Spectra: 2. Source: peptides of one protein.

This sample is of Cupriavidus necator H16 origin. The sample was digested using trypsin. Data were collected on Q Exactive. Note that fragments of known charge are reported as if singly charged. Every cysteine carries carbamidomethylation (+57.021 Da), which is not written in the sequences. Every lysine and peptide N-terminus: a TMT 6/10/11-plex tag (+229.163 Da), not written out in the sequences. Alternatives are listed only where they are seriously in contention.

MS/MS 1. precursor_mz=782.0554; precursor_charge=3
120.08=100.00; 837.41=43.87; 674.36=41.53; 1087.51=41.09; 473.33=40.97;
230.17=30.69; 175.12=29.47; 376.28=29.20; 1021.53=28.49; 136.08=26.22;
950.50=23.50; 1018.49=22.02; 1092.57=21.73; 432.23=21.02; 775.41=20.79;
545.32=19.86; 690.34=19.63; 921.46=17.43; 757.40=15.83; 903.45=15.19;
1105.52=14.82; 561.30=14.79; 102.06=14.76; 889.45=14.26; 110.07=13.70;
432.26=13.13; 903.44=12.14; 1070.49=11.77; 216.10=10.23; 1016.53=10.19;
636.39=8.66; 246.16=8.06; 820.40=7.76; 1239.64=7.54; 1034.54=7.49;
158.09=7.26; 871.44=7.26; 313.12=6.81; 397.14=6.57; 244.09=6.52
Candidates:
  SDLQ(deam)TNESFAALFEESVAR | 99%
Peak identities: 102.06 imm(E) | 120.08 imm(F) | 158.09 y1-NH3 | 175.12 y1 | 216.10 internal TN | 230.17 tag ion | 244.09 internal NE | 246.16 y2 | 432.23 b2 | 432.26 y4 | 545.32 b3 | 561.30 y5 | 674.36 b4 | 690.34 y6 | 757.40 b5-H2O | 775.41 b5 | 837.41 y7 | 871.44 b6-H2O | 889.45 b6 | 950.50 y8 | 1018.49 b7 | 1021.53 y9 | 1087.51 b8-H2O | 1092.57 y10 | 1105.52 b8 | 1239.64 y11

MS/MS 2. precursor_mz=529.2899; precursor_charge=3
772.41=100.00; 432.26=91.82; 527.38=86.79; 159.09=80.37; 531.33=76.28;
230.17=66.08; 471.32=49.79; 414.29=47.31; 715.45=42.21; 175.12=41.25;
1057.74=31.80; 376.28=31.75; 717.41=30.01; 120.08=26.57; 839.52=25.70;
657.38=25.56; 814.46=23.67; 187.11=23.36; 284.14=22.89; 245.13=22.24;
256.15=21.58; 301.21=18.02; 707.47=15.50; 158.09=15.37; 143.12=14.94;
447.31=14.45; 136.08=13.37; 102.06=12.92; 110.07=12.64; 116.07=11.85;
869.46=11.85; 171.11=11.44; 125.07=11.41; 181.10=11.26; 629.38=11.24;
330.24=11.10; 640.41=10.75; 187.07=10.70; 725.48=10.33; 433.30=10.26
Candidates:
  QLGEDPWVGISR | 99%
Peak identities: 102.06 imm(E) | 143.12 internal LG-CO | 158.09 y1-NH3 | 159.09 imm(W) | 171.11 internal LG | 175.12 y1 | 187.07 internal GE | 230.17 tag ion | 245.13 y2-NH3 | 256.15 internal PW-CO | 284.14 internal PW | 330.24 a1 | 432.26 y4 | 471.32 b2 | 531.33 y5 | 629.38 a4 | 657.38 b4 | 717.41 y6 | 772.41 b5 | 814.46 y7 | 869.46 b6

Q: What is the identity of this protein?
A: 30S ribosomal protein S1 (rpsA, Q0KDH6).

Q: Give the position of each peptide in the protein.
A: SDLQTNESFAALFEESVAR (2-20), QLGEDPWVGISR (266-277).

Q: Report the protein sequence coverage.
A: 5% coverage, from 31 of 564 residues.